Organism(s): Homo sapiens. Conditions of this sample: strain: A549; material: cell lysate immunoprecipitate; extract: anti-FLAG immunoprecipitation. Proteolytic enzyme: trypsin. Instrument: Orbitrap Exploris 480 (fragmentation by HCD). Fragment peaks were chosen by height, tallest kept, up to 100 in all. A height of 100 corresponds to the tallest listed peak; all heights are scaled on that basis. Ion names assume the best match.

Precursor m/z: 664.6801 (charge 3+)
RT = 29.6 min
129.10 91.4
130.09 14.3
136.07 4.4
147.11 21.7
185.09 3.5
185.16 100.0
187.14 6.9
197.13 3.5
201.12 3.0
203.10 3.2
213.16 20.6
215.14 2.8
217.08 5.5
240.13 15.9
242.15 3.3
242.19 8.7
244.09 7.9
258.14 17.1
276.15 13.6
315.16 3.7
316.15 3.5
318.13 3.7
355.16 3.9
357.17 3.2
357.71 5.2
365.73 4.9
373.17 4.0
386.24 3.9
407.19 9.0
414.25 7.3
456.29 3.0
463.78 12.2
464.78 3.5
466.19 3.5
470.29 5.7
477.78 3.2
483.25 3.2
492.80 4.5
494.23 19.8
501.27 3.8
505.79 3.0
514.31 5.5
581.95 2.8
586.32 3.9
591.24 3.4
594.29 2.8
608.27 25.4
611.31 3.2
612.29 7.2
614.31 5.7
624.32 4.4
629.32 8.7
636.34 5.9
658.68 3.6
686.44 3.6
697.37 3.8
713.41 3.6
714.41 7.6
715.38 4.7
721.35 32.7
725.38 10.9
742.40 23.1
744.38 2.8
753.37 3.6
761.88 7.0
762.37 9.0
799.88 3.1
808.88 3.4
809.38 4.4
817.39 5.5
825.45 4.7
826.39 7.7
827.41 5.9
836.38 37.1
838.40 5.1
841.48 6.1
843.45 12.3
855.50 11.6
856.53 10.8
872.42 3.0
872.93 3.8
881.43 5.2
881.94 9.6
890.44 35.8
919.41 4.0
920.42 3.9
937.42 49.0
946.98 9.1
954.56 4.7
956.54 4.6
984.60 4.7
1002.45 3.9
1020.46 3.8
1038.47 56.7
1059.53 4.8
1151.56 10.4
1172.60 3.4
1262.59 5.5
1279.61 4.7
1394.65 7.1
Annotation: 147.11 y1 +K; 276.15 y2 +E; 407.19 y3 +M; 494.23 y4 +S; 608.27 y5 +N; 721.35 y6 +L; 836.38 y7 +D; 937.42 y8 +T; 1038.47 y9 +T; 1151.56 y10 +L; 1279.61 y11 +Q; 1394.65 y12 +D; 761.88 y13(2+) +K; 826.39 y14(2+) +E; 890.44 y15(2+) +K; 946.98 y16(2+) +L; 213.16 b2 +VL; 470.29 b4 +KE; 841.48 b7 +KDQ; 954.56 b8 +L; 477.78 b8(2+); 636.34 b11(2+) +TTD; 129.10 y1-18; 130.09 y1-17; 258.14 y2-18; 591.24 y5-17; 919.41 y8-18; 1020.46 y9-18; 1262.59 y11-17; 817.39 y14-18(2+); 881.43 y15-18(2+); 881.94 y15-17(2+); 185.16 a2; 658.68 prec-18(3+); 185.09 internal-TT-18; 187.14 internal-LT-28; 197.13 internal-LT-18; 203.10 internal-TT; 215.14 internal-LT; 217.08 internal-TD; 242.19 internal-LK; 244.09 internal-DQ; 315.16 internal-LNS; 318.13 internal-TTD; 355.16 internal-EKD-18; 357.17 internal-DQL; 373.17 internal-EKD; 386.24 internal-KEK; 501.27 internal-KEKD; 762.37 y13(2+)+i
First choice: VLKEKDQLTTDLNSMEK (confidence 0.99)
Mods: none
Chemical formula: C84H146N22O31S
Monoisotopic mass: 1991.0245 Da
Precursor error: -3.0 ppm
Intensity explained: 72%
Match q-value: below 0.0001
Protein's organism: Homo sapiens